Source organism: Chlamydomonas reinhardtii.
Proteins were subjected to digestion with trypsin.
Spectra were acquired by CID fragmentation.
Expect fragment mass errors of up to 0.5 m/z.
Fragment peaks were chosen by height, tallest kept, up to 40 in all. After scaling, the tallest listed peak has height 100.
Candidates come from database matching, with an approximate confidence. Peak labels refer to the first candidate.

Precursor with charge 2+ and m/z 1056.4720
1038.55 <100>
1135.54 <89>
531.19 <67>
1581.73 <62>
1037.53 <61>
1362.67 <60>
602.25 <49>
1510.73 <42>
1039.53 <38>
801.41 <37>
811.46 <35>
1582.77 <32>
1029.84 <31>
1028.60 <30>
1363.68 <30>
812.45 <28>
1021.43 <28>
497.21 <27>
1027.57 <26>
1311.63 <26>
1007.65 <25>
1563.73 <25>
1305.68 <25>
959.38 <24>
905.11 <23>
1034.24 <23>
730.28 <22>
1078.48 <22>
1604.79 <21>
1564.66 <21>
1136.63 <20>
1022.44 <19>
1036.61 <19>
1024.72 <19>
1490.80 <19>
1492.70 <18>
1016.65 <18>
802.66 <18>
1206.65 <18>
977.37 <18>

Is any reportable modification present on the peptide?
The answer is no.

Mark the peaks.
531.19 is y5+; 602.25 is y6+; 730.28 is y7+; 801.41 is y8+; 905.11 is y21++; 959.38 is b12-H2O+; 977.37 is b12+; 1021.43 is y10+; 1022.44 is y10+ isotope; 1078.48 is y11+; 1135.54 is y12+; 1136.63 is y12+ isotope; 1305.68 is y14+; 1311.63 is b16+; 1362.67 is y15+; 1363.68 is y15+ isotope; 1490.80 is y17+; 1492.70 is b18-H2O+; 1510.73 is b18+; 1563.73 is b19-H2O+; 1581.73 is b19+; 1582.77 is b19+ isotope; 1604.79 is y19+

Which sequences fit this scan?
STDGFGGGAGGLGGGYAQAPDGSR (high, 99%)

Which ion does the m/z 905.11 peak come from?
mz=905.11; ion=y21++; description=the last 21 residues (GFGGGAGGLGGGYAQAPDGSR), charge 2+

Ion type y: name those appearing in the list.
y5, y6, y7, y8, y10, y11, y12, y14, y15, y17, y19 and y21.

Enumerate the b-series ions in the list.
b12, b16, b18 and b19.